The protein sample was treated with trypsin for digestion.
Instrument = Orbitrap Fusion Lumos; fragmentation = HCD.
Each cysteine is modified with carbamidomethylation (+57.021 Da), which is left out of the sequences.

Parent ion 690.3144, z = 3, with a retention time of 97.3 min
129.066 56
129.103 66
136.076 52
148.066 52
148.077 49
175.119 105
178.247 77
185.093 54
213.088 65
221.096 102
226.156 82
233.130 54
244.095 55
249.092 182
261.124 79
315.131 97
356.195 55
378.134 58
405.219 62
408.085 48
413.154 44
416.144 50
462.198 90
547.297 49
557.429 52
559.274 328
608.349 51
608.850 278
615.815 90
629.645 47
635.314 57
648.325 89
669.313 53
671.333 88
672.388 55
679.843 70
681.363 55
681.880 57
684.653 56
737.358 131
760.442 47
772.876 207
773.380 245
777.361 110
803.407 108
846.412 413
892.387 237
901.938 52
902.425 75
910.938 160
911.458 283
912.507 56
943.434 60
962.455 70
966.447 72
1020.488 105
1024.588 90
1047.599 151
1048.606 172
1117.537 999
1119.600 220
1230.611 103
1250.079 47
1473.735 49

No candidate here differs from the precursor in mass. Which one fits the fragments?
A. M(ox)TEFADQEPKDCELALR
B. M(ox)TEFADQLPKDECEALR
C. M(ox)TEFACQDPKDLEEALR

Answer: B
Matched b and y ions per candidate: 10 for A, 16 for B and 7 for C.

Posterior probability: 99%
Peak annotations:
| m/z | ion |
|---|---|
| 1117.537 | y9 |
| 846.412 | y14++ |
| 559.274 | y9++ |
| 773.380 | y13++ M+1 |
| 892.387 | y7 |
| 772.876 | y13++ |
| 249.092 | b2 |
| 910.938 | y15++ |
| 737.358 | y12++ |
| 777.361 | y6 |
| 175.119 | y1 |
| 1020.488 | y8 |
| 1230.611 | y10 |
| 221.096 | a2 |
| 315.131 | internal-ADQ |
| 462.198 | internal-FADQ |
| 615.815 | y10++ |
| 648.325 | y5 |
| 671.333 | y11-NH3++ |
| 226.156 | internal-PK |
| 902.425 | y15-NH3++ |
| 679.843 | y11++ |
| 378.134 | b3 |
| 684.653 | prec-NH3+++ |
| 244.095 | internal-DQ |
| 185.093 | b2-CH4SO |
| 901.938 | y15-H2O++ |